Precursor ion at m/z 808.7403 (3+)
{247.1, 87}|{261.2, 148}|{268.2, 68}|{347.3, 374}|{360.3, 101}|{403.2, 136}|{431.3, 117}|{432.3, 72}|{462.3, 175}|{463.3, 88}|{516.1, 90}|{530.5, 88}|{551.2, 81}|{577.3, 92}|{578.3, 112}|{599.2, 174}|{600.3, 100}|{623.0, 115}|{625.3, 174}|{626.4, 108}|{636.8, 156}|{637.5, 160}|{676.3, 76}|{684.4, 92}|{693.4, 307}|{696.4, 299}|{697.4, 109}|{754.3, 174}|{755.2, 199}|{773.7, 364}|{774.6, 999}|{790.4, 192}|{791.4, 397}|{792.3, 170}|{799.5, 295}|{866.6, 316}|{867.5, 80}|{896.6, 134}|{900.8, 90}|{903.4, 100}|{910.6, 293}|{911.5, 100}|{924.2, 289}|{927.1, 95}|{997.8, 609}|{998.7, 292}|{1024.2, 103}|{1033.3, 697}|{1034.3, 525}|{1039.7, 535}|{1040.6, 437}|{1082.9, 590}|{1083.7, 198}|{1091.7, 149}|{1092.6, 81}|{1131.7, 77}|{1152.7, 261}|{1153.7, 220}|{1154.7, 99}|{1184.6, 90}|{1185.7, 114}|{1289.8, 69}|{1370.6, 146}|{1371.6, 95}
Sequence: YPVAFDNINTHIETLAYN(+0.98)SLK
Posterior probability: 98%
Other possibilities: nothing close
Explained intensity: 51% | Cleavages seen: 12 of 20 | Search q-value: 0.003 | Neutral mass: 2423.199 Da
Fragment matches: 261.2 = b2 | 347.3 = y3 | 360.3 = b3 | 431.3 = b4 | 462.3 = y4 | 578.3 = b5 or y15+++ | 625.3 = y5 | 676.3 = b6-NH3 | 684.4 = b12-H2O++ | 693.4 = b12++ or b6 | 696.4 = y6 | 697.4 = y6 isotope | 790.4 = b7-NH3 | 799.5 = b14-H2O++ | 866.6 = y15++ | 900.8 = b16++ | 903.4 = b8-NH3 | 910.6 = y8 | 911.5 = y8 isotope | 924.2 = y16++ | 997.8 = y17++ | 1024.2 = y18-H2O++ | 1033.3 = y18++ | 1039.7 = b18++ or y9 | 1082.9 = y19++ or b19++ | 1152.7 = y10 | 1153.7 = y10 isotope | 1289.8 = y11

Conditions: This one is from Saccharomyces cerevisiae. The sample: material: Snf2-GFP affinity purification; extract: GFP nanobody pull-down, in-gel trypsin digest. enzyme=trypsin. What were the spectra measured on? Orbitrap Fusion. Fragment m/z values are accurate only to about 0.5.